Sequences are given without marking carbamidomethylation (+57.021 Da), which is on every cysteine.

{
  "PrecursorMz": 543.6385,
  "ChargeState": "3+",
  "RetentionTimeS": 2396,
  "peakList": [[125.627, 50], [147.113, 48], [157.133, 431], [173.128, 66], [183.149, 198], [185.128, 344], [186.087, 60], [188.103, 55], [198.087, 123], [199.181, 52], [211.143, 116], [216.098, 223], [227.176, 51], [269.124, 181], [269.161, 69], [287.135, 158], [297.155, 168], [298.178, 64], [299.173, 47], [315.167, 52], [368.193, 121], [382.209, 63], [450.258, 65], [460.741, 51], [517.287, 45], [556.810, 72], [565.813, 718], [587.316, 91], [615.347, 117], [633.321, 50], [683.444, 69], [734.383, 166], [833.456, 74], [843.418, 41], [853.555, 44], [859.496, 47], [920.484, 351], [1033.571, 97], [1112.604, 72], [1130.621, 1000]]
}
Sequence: IANTVPLSVFHTTTK - very strong, 99%
Calculated monoisotopic mass: 1627.8934 Da; Error: +0.2 ppm; Share of listed intensity explained: 89%; Cleavages seen: 11 of 14; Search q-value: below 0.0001
Annotation: y(1) = 147.113, a(2) = 157.133, int(PL-CO) = 183.149, b(2) = 185.128, int(AN) = 186.087, int(NT-CO) = 188.103, int(NT-H2O) = 198.087, int(PL) = 211.143, int(NT) = 216.098, int(ANT-H2O) = 269.124, int(ANT) = 287.135, int(NTV-H2O) = 297.155, int(TVP) = 298.178, b(3) = 299.173, int(NTV) = 315.167, b(4)-H2O = 382.209, y(4) = 450.258, y(8)++ = 460.741, y(9)++ = 517.287, y(10)-H2O++ = 556.810, y(10)++ = 565.813, y(5) = 587.316, y(11)++ = 615.347, y(6) = 734.383, y(7) = 833.456, y(8) = 920.484, y(9) = 1033.571, y(10)-H2O = 1112.604, y(10) = 1130.621

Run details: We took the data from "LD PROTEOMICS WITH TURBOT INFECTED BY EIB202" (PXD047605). organism=Scophthalmus maximus. Sample conditions: material: liver lipid droplets; time: 48 hours post-injection; treatment: PBS injection (control). The protein sample was treated with trypsin for digestion. Measured on Q Exactive HF (HCD).